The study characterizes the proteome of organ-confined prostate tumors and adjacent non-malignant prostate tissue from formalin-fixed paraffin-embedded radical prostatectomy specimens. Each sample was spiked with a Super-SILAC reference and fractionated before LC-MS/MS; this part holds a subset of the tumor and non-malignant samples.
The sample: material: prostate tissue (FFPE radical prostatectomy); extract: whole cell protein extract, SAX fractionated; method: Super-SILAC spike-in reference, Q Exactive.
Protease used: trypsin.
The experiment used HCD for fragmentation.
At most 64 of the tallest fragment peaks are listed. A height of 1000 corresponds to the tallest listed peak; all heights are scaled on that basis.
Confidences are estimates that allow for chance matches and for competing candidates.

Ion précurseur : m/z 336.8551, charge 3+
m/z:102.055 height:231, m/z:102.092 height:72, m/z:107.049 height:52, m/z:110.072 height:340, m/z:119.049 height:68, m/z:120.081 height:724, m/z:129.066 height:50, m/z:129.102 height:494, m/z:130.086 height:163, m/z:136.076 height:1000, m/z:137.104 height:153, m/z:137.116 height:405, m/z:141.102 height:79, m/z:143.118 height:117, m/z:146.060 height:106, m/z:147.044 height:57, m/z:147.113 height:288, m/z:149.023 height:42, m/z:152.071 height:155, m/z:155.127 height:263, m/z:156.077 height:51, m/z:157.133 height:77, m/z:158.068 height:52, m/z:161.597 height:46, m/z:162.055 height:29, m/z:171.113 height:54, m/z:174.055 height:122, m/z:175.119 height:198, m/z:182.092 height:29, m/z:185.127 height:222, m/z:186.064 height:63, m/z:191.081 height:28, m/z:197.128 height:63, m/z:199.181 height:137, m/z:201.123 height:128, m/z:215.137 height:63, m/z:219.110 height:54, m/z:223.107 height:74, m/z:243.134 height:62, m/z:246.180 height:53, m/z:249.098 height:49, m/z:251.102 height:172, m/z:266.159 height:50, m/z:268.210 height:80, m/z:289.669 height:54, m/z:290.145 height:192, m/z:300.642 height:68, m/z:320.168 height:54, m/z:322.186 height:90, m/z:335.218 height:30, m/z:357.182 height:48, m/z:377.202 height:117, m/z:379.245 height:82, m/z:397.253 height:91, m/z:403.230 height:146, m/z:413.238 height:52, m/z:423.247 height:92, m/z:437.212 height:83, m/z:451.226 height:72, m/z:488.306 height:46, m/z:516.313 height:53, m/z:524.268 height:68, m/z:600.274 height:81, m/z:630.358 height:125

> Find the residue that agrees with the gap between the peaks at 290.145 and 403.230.
They sit 113.085 apart, and that matches leucine or isoleucine (L/I) (residue mass 113.084).

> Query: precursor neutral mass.
1007.543 Da, where the mass equals 3 times (m/z − 1.00728).

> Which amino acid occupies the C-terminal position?
R = arginine.

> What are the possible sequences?
1. YSKNILDR	confident

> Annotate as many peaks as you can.
y1 175.119, y2 290.145, y3 403.230, y4 516.313, y5 630.358, y7(2+) 423.247, b2 251.102, a2 223.107, imm. Y 136.076

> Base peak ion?
m/z 136.076 is due to imm. Y, that is, the immonium ion of tyrosine.

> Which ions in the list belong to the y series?
y1, y2, y3, y4, y5 and y7.

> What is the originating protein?
Zinc-alpha-2-glycoprotein (AZGP1, P25311), residues 196 to 203.